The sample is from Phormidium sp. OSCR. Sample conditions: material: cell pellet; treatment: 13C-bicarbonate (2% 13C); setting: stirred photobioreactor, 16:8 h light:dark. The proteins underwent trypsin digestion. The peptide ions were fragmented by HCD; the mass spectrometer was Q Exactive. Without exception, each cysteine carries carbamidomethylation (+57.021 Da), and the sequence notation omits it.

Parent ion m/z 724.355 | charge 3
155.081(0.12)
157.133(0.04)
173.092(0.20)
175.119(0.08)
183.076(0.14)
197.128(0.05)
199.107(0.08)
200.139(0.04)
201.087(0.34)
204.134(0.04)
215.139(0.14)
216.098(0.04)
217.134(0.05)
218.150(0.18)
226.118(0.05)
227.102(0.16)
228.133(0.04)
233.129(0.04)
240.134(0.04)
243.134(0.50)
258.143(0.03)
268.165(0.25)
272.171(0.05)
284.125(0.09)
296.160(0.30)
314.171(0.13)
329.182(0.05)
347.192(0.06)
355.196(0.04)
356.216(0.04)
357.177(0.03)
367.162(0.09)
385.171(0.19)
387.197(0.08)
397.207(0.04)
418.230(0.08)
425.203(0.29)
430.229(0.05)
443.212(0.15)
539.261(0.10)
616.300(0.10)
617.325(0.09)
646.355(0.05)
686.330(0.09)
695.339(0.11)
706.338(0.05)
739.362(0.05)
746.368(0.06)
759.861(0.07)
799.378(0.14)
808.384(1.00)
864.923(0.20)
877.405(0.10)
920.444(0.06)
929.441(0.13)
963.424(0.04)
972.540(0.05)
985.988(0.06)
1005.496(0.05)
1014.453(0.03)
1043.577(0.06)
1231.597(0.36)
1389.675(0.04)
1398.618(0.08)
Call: no confident match